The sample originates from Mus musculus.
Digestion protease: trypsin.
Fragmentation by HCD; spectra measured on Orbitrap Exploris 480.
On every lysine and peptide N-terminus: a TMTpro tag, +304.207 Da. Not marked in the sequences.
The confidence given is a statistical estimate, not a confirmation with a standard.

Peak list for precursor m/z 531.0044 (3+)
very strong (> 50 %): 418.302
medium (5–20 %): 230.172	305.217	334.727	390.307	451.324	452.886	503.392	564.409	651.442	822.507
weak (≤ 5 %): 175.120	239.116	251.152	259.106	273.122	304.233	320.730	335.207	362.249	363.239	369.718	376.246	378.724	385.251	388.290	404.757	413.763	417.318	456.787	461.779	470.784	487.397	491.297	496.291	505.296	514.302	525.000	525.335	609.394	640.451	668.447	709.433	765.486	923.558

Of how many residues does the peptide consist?
Peptide length = 9 residues.

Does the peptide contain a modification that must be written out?
Nope.

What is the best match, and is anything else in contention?
LLHTGNSLK
How sure: 85%
Alternatives: LLHTGNSIK, probability 15%
I/L variants: identical fragment masses.

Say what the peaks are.
239.116 [internal-HT], 251.152 [internal-LH], 259.106 [internal-GNS], 273.122 [internal-TGN], 305.217 [tag ion], 334.727 [b3^2], 376.246 [b4-H2O^2], 385.251 [b4^2], 390.307 [a1], 404.757 [b5-H2O^2], 413.763 [b5^2], 418.302 [b1], 451.324 [y1], 461.779 [b6-H2O^2], 470.784 [b6^2], 503.392 [a2], 505.296 [b7-H2O^2], 514.302 [b7^2], 525.000 [prec-H2O^3], 525.335 [prec-H2O^3 iso1], 564.409 [y2], 640.451 [a3], 651.442 [y3], 668.447 [b3], 765.486 [y4], 822.507 [y5], 923.558 [y6]

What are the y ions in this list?
y1, y2, y3, y4, y5 and y6.

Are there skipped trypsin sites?
Zero missed sites.

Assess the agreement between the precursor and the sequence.
Theoretical m/z 530.9990; mass error +10.3 ppm.